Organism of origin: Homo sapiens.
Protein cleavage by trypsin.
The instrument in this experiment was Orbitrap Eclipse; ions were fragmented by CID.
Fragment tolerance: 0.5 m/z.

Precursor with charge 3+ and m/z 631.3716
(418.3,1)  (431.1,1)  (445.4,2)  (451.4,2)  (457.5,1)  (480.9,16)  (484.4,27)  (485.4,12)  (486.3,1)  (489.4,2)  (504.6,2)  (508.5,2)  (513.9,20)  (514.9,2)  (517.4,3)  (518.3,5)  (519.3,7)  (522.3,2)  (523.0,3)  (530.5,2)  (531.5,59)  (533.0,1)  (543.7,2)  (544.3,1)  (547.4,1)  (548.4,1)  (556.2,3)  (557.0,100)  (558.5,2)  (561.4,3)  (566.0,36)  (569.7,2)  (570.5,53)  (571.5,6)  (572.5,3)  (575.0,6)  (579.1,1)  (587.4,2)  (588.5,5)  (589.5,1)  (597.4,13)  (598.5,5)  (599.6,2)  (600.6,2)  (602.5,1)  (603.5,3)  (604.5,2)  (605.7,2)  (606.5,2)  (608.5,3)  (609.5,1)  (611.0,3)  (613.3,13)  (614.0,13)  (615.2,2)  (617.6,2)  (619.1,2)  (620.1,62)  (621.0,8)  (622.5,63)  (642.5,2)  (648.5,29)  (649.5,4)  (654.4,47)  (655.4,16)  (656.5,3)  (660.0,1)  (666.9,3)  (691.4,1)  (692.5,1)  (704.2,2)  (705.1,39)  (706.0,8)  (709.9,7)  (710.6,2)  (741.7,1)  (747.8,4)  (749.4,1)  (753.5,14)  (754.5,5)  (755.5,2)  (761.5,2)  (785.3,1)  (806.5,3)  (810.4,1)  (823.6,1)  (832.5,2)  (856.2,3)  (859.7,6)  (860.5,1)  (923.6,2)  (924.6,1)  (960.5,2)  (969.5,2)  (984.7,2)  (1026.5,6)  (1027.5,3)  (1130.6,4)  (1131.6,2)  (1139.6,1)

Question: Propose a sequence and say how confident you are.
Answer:
1) (tmtpro)-ALMEGYGLVGLPLVR (almost certain)

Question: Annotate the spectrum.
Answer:
* 484.4 = y4
* 597.4 = y5
* 654.4 = y6
* 753.5 = y7
* 489.4 = b2
* 806.5 = b5
* 1026.5 = b7
* 513.9 = b7²⁺
* 570.5 = b8²⁺
* 620.1 = b9²⁺
* 648.5 = b10²⁺
* 705.1 = b11²⁺
* 485.4 = y4 M+1
* 598.5 = y5 M+1
* 655.4 = y6 M+1
* 754.5 = y7 M+1
* 1027.5 = b7 M+1

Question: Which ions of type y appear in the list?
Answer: y4, y5, y6 and y7.

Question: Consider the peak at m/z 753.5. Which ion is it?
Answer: The peak at m/z 753.5 is the ion y7, which here means the last 7 residues (VGLPLVR), charge 1+.